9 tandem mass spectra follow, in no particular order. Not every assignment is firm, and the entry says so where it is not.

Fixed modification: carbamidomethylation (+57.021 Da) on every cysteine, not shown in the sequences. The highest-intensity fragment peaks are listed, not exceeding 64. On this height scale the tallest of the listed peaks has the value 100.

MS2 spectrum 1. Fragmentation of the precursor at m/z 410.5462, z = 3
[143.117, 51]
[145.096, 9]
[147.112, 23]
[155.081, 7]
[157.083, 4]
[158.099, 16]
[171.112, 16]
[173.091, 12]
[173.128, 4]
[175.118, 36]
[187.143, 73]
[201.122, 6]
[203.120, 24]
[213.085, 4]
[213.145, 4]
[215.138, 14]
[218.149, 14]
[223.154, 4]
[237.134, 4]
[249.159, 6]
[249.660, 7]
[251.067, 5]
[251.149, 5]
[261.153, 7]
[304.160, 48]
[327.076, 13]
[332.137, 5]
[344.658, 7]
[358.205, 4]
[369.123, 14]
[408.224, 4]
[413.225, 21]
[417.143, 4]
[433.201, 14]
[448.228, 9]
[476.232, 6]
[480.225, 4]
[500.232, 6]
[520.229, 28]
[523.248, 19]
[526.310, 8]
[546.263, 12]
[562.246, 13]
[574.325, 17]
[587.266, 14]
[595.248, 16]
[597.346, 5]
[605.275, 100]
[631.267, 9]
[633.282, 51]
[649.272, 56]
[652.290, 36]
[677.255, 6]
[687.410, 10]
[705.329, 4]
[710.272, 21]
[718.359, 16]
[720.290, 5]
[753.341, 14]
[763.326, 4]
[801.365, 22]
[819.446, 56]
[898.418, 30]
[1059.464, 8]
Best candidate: QRQLAAEEER
Certainty: firm
Interpreted peaks: y1 at 175.118 | y2 at 304.160 | b3 at 413.225 | y3 at 433.201 | b4 at 526.310 | y4 at 562.246 | b5 at 597.346 | y5 at 633.282

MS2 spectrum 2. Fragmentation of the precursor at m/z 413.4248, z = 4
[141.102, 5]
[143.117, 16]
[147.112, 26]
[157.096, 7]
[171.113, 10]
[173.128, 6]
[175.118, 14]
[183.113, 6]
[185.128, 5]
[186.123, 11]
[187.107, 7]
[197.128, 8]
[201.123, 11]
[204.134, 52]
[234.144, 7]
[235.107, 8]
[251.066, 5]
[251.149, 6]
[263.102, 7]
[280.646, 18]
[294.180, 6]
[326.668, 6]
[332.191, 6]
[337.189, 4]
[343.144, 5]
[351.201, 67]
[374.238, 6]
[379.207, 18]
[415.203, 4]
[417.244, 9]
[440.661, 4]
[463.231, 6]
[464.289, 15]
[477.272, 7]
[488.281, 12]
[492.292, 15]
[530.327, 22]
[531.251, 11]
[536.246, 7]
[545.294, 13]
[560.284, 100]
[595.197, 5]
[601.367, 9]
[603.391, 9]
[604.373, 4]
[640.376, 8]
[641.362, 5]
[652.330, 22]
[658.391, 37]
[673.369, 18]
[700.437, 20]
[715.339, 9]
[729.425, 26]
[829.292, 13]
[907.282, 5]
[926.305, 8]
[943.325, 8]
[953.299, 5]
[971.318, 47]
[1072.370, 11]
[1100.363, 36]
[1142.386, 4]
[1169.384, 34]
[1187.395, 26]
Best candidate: FDCHHCNESLFGK
Certainty: firm
Interpreted peaks: y1 at 147.112 | y2-H2O at 186.123 | y2-NH3 at 187.107 | y2 at 204.134 | a2 at 235.107 | b2 at 263.102 | y3 at 351.201 | y4 at 464.289 | a7 at 943.325 | b7 at 971.318 | a8 at 1072.370 | b8 at 1100.363 | b9-H2O at 1169.384 | b9 at 1187.395

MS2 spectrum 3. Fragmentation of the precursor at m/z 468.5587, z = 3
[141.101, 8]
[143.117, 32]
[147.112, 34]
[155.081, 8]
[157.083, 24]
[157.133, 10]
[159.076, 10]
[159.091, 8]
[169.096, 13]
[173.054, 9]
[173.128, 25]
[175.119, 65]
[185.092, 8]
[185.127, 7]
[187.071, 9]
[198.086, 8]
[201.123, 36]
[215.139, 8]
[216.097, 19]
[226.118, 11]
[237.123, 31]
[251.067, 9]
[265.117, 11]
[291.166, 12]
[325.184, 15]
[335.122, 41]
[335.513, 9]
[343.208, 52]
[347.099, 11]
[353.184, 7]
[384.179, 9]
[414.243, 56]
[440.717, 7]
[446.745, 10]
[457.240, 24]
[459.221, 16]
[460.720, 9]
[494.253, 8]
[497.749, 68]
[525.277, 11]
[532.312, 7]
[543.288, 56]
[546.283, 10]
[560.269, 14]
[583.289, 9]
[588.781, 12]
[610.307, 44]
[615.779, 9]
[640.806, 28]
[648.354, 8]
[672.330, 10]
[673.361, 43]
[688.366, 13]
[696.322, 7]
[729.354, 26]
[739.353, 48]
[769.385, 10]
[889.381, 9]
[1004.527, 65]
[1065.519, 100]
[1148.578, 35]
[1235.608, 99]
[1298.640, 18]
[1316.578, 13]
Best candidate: IAASATCGEEAPAR
Certainty: firm
Interpreted peaks: a2 at 157.133 | y1 at 175.119 | b2 at 185.127 | b4-H2O at 325.184 | y3 at 343.208 | int CGE at 347.099 | y4 at 414.243 | y5-H2O at 525.277 | y5 at 543.288 | y6 at 672.330 | y7 at 729.354 | y8 at 889.381

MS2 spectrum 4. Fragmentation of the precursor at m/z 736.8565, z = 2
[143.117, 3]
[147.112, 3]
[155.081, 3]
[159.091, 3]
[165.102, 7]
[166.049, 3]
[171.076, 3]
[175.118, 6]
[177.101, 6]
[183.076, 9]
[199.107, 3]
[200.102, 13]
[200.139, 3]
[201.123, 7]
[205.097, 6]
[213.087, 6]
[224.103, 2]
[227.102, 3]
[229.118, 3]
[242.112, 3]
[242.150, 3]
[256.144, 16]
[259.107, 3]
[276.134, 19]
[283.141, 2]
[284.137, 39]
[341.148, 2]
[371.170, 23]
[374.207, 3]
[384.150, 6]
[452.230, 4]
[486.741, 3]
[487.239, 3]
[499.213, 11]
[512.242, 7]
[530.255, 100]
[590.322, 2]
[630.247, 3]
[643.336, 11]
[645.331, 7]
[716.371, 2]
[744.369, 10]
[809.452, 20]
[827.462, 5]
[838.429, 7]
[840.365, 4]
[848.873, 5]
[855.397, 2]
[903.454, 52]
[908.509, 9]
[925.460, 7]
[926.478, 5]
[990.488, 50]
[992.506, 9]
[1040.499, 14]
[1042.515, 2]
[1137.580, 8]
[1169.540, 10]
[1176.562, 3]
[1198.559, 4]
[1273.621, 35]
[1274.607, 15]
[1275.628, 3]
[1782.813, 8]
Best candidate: QDYIFYLEPER
Certainty: good
Interpreted peaks: y1 at 175.118 | y4-H2O at 512.242 | y4 at 530.255 | y5 at 643.336 | b7-H2O at 925.460 | b9 at 1169.540

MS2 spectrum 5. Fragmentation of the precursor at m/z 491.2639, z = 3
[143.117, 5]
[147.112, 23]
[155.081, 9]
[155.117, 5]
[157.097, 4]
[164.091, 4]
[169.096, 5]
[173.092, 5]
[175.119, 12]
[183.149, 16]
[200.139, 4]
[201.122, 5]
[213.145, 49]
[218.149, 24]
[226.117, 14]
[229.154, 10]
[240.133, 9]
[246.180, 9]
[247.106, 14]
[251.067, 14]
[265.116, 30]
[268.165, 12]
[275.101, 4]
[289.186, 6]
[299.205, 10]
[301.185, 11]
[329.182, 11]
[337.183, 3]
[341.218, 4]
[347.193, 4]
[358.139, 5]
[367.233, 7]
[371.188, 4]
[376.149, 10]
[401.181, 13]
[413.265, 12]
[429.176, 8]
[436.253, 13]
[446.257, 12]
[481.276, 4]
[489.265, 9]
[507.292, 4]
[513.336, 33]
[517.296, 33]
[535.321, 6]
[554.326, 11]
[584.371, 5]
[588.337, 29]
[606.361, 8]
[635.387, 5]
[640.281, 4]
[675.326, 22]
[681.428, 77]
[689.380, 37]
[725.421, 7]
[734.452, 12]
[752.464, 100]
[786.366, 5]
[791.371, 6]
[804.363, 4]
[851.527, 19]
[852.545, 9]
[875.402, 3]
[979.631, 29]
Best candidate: QKIVQAEGEAEAAK
Certainty: good
Interpreted peaks: y1 at 147.112 | y2-H2O at 200.139 | y2-NH3 at 201.122 | y2 at 218.149 | b2-NH3 at 240.133 | y3 at 289.186 | y5 at 489.265 | y7 at 675.326 | y8-H2O at 786.366 | y8 at 804.363 | y9 at 875.402

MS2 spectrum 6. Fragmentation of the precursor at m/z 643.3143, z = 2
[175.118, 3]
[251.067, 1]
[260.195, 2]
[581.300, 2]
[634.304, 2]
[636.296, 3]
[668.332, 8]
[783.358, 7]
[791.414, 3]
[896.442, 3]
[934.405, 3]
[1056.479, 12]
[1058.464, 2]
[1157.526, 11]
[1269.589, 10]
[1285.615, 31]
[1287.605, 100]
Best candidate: KTCLDSYGVSR
Certainty: firm
Interpreted peaks: y1 at 175.118 | y5 at 581.300 | prec-H2O²⁺ at 634.304 | y6 at 668.332 | y7 at 783.358 | y8 at 896.442 | y9 at 1056.479 | y10 at 1157.526 | prec at 1285.615

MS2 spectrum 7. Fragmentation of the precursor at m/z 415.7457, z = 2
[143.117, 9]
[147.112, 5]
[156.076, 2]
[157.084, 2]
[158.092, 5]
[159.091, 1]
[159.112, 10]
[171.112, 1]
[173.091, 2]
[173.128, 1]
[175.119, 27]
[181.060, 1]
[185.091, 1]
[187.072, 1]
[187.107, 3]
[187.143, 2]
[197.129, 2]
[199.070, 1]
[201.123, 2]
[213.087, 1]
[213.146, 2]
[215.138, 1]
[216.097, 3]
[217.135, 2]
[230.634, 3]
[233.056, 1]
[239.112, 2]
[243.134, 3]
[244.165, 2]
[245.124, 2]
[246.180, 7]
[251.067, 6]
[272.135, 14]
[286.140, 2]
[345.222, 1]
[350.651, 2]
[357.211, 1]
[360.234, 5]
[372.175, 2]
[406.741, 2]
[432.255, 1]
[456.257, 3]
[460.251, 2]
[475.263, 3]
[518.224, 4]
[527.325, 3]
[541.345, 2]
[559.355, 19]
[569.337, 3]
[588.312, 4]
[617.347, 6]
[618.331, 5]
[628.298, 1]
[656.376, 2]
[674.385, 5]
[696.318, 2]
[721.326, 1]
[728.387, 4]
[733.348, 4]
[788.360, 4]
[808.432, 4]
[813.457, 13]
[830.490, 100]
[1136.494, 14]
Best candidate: RDALLSR
Certainty: firm
Interpreted peaks: y1-NH3 at 158.092 | y1 at 175.119 | y2-NH3 at 245.124 | b2 at 272.135 | prec-H2O²⁺ at 406.741 | b4 at 456.257 | y5-H2O at 541.345 | y5 at 559.355 | b5 at 569.337 | b6 at 656.376 | y6 at 674.385

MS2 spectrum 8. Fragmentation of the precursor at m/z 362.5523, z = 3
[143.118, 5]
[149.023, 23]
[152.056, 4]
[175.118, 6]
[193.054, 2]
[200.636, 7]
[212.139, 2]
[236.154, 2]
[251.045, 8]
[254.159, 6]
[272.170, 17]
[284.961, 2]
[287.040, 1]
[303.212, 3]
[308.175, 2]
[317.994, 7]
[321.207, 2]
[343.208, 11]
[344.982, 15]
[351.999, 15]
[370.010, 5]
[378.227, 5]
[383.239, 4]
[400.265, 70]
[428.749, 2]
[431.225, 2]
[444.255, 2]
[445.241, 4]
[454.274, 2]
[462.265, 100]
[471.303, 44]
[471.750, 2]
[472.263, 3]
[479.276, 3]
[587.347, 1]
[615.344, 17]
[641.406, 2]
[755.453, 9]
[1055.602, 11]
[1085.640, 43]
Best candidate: NISAKTAPRK
Certainty: good
Interpreted peaks: y3²⁺ at 200.636 | y4²⁺ at 236.154 | y2 at 303.212 | b6²⁺ at 308.175 | y3-NH3 at 383.239 | y3 at 400.265 | y4-NH3 at 454.274 | y4 at 471.303 | a6 at 587.347 | b6 at 615.344 | prec at 1085.640

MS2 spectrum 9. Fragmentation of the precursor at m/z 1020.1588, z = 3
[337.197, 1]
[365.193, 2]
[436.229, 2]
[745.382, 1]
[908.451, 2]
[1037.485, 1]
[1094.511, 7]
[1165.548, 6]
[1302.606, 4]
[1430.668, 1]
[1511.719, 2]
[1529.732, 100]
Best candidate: DSAYISSSPLGSHQVFDFRSSSSVGSPTR
Certainty: tentative
Interpreted peaks: int HQV at 365.193 | b12 at 1165.548 | b13 at 1302.606 | b14 at 1430.668 | b15-H2O at 1511.719 | b15 at 1529.732

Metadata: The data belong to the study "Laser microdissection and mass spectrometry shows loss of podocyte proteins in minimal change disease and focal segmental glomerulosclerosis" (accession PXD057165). The sample was obtained from Homo sapiens. Digestion was done with trypsin. The instrument was Q Exactive.